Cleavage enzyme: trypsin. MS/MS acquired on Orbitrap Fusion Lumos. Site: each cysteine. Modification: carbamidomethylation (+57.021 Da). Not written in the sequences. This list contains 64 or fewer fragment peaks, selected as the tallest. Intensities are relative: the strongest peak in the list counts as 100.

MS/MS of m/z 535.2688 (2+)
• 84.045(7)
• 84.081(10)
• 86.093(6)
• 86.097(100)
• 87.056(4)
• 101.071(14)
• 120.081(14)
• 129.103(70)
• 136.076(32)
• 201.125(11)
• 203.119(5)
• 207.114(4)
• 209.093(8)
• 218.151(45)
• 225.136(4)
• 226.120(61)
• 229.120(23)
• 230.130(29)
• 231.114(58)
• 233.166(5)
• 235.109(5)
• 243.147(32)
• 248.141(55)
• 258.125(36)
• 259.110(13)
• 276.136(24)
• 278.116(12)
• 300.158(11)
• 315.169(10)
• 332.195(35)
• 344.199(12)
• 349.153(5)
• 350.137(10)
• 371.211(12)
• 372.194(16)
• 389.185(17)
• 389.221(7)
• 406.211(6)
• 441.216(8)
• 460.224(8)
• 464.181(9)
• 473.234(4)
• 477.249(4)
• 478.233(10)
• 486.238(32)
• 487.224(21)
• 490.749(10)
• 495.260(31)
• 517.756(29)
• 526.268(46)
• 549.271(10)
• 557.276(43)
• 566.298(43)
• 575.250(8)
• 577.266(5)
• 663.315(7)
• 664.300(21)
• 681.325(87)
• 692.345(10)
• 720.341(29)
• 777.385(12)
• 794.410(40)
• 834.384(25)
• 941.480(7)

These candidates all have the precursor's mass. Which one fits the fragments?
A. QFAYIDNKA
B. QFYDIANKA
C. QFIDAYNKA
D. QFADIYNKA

Best fit: C
The b and y ions that match come to 6 for A, 6 for B, 10 for C and 7 for D.

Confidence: 99%
Marked peaks: Imm-L/I 86.097, y6 681.325, a2 248.141, prec-H2O++ 526.268, y2 218.151, y5 566.298, b5-H2O 557.276, y7 794.410, b2-H2O 258.125, y3 332.195, int. NK 243.147, Imm-Y 136.076, b4-H2O 486.238, y4 495.260, b6-H2O 720.341, b7-H2O 834.384, b2 276.136, int. ID 229.120, y6-NH3 664.300, b4-NH3 487.224, b3-NH3 372.194, Imm-F 120.081, a1 101.071, b2-NH3 259.110, b3-H2O 371.211, y7-NH3 777.385, int. YN 278.116, y2-NH3 201.125, int. IDA 300.158, y5-NH3 549.271, int. DAY 350.137, y3-NH3 315.169, y4-NH3 478.233, Imm-K-NH3 84.081, b8++ 490.749, int. DAYN 464.181, y8 941.480, b3 389.221, y6-H2O 663.315, Imm-Q-NH3 84.045, int. YNK 406.211, int. AYN 349.153, int. AY 235.109, y4-H2O 477.249, int. AY-CO 207.114, Imm-N 87.056